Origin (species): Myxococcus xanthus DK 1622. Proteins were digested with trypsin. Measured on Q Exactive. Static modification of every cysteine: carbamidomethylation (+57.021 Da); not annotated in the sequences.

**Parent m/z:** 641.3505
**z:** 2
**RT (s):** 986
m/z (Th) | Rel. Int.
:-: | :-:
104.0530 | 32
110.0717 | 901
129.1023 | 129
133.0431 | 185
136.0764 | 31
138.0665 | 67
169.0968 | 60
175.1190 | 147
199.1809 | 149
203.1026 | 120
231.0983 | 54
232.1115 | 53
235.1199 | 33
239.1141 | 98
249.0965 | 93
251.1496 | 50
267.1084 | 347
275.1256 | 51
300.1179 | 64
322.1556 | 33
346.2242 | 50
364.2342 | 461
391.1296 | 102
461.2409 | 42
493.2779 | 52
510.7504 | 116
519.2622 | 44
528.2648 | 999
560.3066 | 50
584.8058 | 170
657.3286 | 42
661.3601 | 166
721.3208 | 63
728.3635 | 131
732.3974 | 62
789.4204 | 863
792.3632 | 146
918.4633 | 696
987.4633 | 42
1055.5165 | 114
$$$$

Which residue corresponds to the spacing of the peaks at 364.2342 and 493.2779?
For a gap of 129.0437, the match is glutamate (E), with residue mass 129.0426.

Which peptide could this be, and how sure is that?
LLHEGATVTQGR (confidence 99%)

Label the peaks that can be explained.
110.0717 imm H; 175.1190 y1; 199.1809 a2; 239.1141 internal HE-CO; 249.0965 internal HE-H2O; 251.1496 internal LH; 267.1084 internal HE; 346.2242 b3-H2O; 364.2342 b3; 461.2409 y4; 493.2779 b4; 519.2622 y10-H2O++; 528.2648 y10++; 560.3066 y5; 584.8058 y11++; 661.3601 y6; 732.3974 y7; 789.4204 y8; 918.4633 y9; 1055.5165 y10

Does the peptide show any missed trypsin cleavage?
The peptide contains none.